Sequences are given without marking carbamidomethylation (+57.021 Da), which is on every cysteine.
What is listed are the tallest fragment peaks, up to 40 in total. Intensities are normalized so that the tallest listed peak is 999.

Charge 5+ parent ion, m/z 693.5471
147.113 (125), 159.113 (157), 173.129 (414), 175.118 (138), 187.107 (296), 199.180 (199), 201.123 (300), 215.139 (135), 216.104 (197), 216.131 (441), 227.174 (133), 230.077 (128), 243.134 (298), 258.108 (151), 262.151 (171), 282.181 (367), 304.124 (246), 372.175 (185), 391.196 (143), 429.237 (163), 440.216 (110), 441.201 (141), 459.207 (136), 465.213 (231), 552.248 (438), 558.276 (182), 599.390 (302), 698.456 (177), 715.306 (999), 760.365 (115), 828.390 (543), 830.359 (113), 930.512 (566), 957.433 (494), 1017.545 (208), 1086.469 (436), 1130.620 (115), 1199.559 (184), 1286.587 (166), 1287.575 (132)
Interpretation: ISYAHNGAESLTDSCSLEVSDRHHVVPITLR [weak]
Observed mass: 3462.699 Da
Peak identities:
147.113 125 ?
159.113 157 ?
173.129 414 a2
175.118 138 y1
187.107 296 ?
199.180 199 ?
201.123 300 b2
215.139 135 ?
216.104 197 ?
216.131 441 ?
227.174 133 ?
230.077 128 ?
243.134 298 ?
258.108 151 internal GAE
262.151 171 ?
282.181 367 ?
304.124 246 ?
372.175 185 b7(2+)
391.196 143 ?
429.237 163 ?
440.216 110 ?
441.201 141 ?
459.207 136 ?
465.213 231 ?
552.248 438 ?
558.276 182 ?
599.390 302 y5
698.456 177 y6
715.306 999 b14-17(2+)
760.365 115 ?
828.390 543 ?
830.359 113 ?
930.512 566 ?
957.433 494 ?
1017.545 208 ?
1086.469 436 ?
1130.620 115 ?
1199.559 184 ?
1286.587 166 ?
1287.575 132 ?
Probable second peptide in the scan: VSLEEIYSGCTK (2+), giving 147.113 -> y1, 187.107 -> b2, 429.237 -> b4, 465.213 -> y4, 552.248 -> y5, 558.276 -> b5, 828.390 -> y7, 957.433 -> y8, 1086.469 -> y9, 1199.559 -> y10, 1286.587 -> y11

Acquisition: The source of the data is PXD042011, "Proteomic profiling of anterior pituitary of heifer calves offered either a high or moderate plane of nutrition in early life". The sample material stems from Bos taurus. The proteins had been digested by trypsin. Setup: Q Exactive HF, HCD.